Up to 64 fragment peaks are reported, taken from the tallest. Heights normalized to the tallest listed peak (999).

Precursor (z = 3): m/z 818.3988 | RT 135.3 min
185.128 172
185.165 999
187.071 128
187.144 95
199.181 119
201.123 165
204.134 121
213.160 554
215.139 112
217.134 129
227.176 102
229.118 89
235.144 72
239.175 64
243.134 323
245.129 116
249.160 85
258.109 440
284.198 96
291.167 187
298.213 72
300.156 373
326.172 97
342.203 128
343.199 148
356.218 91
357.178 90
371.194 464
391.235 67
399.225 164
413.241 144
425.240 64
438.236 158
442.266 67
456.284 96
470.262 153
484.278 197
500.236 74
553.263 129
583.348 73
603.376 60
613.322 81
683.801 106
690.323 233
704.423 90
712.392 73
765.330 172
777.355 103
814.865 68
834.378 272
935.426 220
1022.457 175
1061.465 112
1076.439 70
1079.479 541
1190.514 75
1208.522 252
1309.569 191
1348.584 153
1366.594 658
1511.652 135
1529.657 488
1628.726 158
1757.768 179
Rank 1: VLADALIEVYGTEGSTGSHDFSGK (prob. 0.99)
Modified residues: none; Calculated mass: 2452.1758 Da; Mass error: -0.5 ppm; Matched intensity: 85%; Bonds covered: 21 of 23; Neutral mass: 2452.175 Da
Assignments: 185.13 -> internal LA, 185.17 -> a2, 187.07 -> internal AD, 199.18 -> internal LI-CO, 201.12 -> internal EV-CO, 204.13 -> y2, 213.16 -> b2, 215.14 -> internal IE-CO, 227.18 -> internal LI, 229.12 -> internal EV, 243.13 -> internal IE, 258.11 -> internal ADA, 284.20 -> b3, 291.17 -> y3, 298.21 -> internal ALI, 300.16 -> internal LAD, 342.20 -> internal IEV, 356.22 -> internal LIE, 371.19 -> internal LADA, 399.23 -> b4, 413.24 -> internal DALI, 438.24 -> y4, 442.27 -> a5, 470.26 -> b5, 553.26 -> y5, 583.35 -> b6, 683.80 -> y14(2+), 690.32 -> y6, 765.33 -> y15(2+), 777.36 -> y7, 814.87 -> y16(2+), 834.38 -> y8, 935.43 -> y9, 1022.46 -> y10, 1061.47 -> y11-H2O, 1079.48 -> y11, 1190.51 -> y12-H2O, 1208.52 -> y12, 1309.57 -> y13, 1348.58 -> y14-H2O, 1366.59 -> y14, 1511.65 -> y15-H2O, 1529.66 -> y15, 1628.73 -> y16, 1757.77 -> y17

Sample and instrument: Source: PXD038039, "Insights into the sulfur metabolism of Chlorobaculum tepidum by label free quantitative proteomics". Derived from Chlorobaculum tepidum TLS. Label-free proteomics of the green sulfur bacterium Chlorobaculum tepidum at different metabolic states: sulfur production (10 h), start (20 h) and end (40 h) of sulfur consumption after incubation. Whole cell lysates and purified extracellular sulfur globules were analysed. Recorded for this sample: material: whole cell lysate; time: 20 hours post incubation. Protease for the digest: trypsin. The experiment used HCD for fragmentation.